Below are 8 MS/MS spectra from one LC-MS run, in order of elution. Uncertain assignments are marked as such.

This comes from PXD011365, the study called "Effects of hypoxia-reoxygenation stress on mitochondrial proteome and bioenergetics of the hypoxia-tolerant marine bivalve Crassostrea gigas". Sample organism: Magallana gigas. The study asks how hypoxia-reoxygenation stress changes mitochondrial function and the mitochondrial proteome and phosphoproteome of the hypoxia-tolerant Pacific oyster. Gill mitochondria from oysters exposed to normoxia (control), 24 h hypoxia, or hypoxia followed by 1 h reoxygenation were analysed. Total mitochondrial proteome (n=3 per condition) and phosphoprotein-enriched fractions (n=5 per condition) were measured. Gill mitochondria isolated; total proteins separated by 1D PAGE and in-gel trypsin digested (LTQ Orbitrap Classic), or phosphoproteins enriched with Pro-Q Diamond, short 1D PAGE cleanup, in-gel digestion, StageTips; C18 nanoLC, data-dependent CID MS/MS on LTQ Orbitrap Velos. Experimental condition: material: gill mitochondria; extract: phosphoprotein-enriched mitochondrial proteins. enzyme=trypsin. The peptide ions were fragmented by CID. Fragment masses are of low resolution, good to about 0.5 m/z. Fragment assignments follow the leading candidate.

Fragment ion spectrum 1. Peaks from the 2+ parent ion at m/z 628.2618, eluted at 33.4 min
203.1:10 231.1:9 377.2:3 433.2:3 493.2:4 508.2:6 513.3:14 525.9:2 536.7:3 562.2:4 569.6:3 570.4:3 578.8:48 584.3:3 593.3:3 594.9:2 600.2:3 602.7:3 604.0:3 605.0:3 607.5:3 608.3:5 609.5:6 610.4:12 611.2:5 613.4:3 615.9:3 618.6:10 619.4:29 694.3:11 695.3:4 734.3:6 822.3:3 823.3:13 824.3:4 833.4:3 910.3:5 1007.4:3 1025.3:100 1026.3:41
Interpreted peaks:
| m/z | ion |
|---|---|
| 203.1 | a2+ |
| 231.1 | b2+ |
| 377.2 | y3+ |
| 433.2 | b4+ |
| 508.2 | y4+ |
| 513.3 | y9++ |
| 562.2 | b5+ |
| 578.8 | y10++ |
| 619.4 | parent-H2O++ |
| 694.3 | y6+ |
| 695.3 | y6+ M+1 |
| 823.3 | y7+ |
| 824.3 | y7+ M+1 |
| 910.3 | y8+ |
| 1007.4 | y9-H2O+ |
| 1025.3 | y9+ |
| 1026.3 | y9+ M+1 |
Possible peptides:
1. VMN(+0.98)SEGEMTEK	99%
Precursor error: -1.4 ppm | Explained intensity: 76% | Precursor neutral mass: 1254.509 Da

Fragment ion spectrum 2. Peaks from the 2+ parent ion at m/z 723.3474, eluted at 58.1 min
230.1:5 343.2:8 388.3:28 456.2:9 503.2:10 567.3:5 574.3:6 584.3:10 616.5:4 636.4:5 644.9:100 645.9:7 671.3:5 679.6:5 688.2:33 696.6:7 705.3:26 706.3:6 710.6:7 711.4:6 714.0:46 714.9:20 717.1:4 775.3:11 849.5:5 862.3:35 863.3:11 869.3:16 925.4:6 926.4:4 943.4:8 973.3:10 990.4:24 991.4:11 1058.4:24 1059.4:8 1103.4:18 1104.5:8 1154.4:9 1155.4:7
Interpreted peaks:
| m/z | ion |
|---|---|
| 230.1 | b2+ |
| 343.2 | b3+ |
| 388.3 | y4+ or y8++ |
| 456.2 | b4+ |
| 503.2 | y5+ |
| 567.3 | b5-NH3+ |
| 574.3 | y6+ |
| 584.3 | b5+ |
| 688.2 | y7+ |
| 714.0 | parent-H2O++ |
| 775.3 | y8+ |
| 862.3 | y9+ |
| 863.3 | y9+ M+1 |
| 925.4 | b9-H2O+ |
| 943.4 | b9+ |
| 973.3 | y10-NH3+ |
| 990.4 | y10+ |
| 991.4 | y10+ M+1 |
| 1058.4 | b10+ |
| 1059.4 | b10+ M+1 |
| 1103.4 | y11+ |
| 1104.5 | y11+ M+1 |
Possible peptides:
1. N(+0.98)NILQSSNADPSGK	55%
2. NN(+0.98)ILQSSNADPSGK	45%
Precursor neutral mass: 1444.680 Da

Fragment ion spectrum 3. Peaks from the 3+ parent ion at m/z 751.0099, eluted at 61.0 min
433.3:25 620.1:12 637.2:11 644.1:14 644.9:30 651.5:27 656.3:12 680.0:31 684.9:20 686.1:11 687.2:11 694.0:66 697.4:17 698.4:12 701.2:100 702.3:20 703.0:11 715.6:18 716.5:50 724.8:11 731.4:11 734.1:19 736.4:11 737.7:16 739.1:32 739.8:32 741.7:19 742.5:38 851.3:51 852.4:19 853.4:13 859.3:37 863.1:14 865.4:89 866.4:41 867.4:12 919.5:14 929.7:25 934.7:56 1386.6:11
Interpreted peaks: none
Possible peptides: none found
Precursor neutral mass: 2250.008 Da

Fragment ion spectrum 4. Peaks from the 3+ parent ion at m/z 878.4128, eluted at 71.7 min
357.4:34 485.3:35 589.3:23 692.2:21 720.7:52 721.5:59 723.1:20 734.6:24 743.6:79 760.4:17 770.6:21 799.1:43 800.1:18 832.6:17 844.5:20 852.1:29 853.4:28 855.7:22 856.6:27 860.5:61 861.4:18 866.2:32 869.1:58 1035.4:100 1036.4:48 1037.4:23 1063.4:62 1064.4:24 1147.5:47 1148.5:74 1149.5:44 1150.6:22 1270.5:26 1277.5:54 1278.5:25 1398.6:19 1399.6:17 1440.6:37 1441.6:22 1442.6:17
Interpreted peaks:
| m/z | ion |
|---|---|
| 589.3 | y5+ |
| 723.1 | b14++ |
| 743.6 | y14++ |
| 832.6 | y8+ |
| 844.5 | b16++ |
| 860.5 | b8+ |
| 861.4 | b8+ M+1 |
| 1147.5 | b11+ |
Possible peptides:
1. SKATEDDISSLPEADQNAATEN(+0.98)GIR	60%
Precursor neutral mass: 2632.217 Da

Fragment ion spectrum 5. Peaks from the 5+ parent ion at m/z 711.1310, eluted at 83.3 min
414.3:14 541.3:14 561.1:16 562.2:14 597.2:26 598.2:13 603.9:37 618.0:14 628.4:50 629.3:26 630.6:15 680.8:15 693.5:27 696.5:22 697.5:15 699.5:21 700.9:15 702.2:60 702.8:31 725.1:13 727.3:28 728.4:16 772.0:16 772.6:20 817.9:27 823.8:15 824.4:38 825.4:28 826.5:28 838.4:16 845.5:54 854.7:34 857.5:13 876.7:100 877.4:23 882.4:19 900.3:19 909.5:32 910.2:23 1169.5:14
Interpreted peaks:
| m/z | ion |
|---|---|
| 541.3 | y4+ or b4+ |
| 597.2 | b14+++ |
| 628.4 | y5+ |
| 629.3 | y5+ M+1 |
| 727.3 | y6+ |
| 728.4 | y6+ M+1 |
| 772.0 | b12++ |
| 838.4 | b20+++ |
| 845.5 | b13++ |
| 876.7 | b21+++ |
| 882.4 | y15++ |
| 909.5 | b22+++ |
Possible peptides:
1. HFIE(+14.02)C(+57.02)EHYTTPLFVTENHNQDVVVSNHDR	20%
2. HFIEC(+57.02)E(+14.02)HYTTPLFVTENHNQDVVVSNHDR	15%
Precursor neutral mass: 3550.619 Da

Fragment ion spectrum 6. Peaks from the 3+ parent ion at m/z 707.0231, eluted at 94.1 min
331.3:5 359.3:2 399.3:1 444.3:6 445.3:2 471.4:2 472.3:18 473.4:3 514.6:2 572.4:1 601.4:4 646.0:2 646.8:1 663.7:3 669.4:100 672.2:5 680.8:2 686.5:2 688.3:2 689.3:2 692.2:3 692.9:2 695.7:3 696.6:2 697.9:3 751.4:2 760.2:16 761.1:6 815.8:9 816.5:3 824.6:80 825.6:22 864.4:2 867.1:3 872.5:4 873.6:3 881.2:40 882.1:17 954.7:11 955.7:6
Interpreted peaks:
| m/z | ion |
|---|---|
| 359.3 | b4+ |
| 444.3 | a5+ |
| 472.3 | y4+ or b5+ |
| 601.4 | b6+ |
| 669.4 | y17+++ |
| 760.2 | y13++ |
| 824.6 | y14++ or b15++ |
| 881.2 | y15++ |
| 954.7 | y16++ |
Possible peptides:
1. GGPFIENNFDSVVTR(+14.02)PNNK	70%
2. GGPFIENNFD(+14.02)SVVTRPNNK	10%
Precursor neutral mass: 2118.047 Da

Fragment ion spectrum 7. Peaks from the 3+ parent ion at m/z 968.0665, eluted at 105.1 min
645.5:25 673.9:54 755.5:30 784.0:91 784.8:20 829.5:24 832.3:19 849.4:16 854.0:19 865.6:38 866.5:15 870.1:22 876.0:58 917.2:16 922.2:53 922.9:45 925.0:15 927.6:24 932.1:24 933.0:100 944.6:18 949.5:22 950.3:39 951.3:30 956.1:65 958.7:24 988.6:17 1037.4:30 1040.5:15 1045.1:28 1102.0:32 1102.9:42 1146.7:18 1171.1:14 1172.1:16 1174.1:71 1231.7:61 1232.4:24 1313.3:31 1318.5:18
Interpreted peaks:
| m/z | ion |
|---|---|
| 645.5 | y11++ |
| 673.9 | y12++ |
| 755.5 | y13++ |
| 784.0 | y14++ |
| 832.3 | y7+ |
| 865.6 | y15++ |
| 876.0 | y23+++ |
| 922.2 | y16++ |
| 925.0 | y24+++ |
| 988.6 | y8+ |
| 1040.5 | b9-H2O+ |
| 1045.1 | y18++ |
| 1102.0 | y19++ |
| 1174.1 | y21++ |
| 1231.7 | y22++ |
| 1232.4 | y10+ |
| 1313.3 | y23++ |
| 1318.5 | b11-NH3+ |
Possible peptides:
1. EFYDGSNNMNYGYGGPFRPDNDTDR via the M+1 peak	98%
Explained intensity: 51% | Precursor neutral mass: 2901.178 Da (M+1 peak)

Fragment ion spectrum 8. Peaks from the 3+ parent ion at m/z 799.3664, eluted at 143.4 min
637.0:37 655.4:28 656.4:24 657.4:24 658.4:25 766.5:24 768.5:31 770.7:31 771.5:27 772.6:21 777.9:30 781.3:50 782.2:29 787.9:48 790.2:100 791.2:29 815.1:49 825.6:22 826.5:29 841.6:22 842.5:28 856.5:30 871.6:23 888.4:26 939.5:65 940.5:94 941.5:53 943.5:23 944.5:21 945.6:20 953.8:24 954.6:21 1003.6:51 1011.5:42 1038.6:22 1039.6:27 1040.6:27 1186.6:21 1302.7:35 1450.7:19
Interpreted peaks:
| m/z | ion |
|---|---|
| 637.0 | b13++ |
| 655.4 | b7+ |
| 768.5 | y6+ |
| 815.1 | b16++ |
| 871.6 | y15++ |
| 888.4 | b17++ |
| 940.5 | b10-H2O+ |
| 941.5 | b10-H2O+ M+1 |
| 953.8 | b18++ |
| 1003.6 | b19++ |
| 1011.5 | y8+ |
Possible peptides:
1. VAGEGLQN(+0.98)GMANEINEFMVDTR	35%
2. VAGEGLQNGMAN(+0.98)EINEFMVDTR	15%
Precursor neutral mass: 2395.077 Da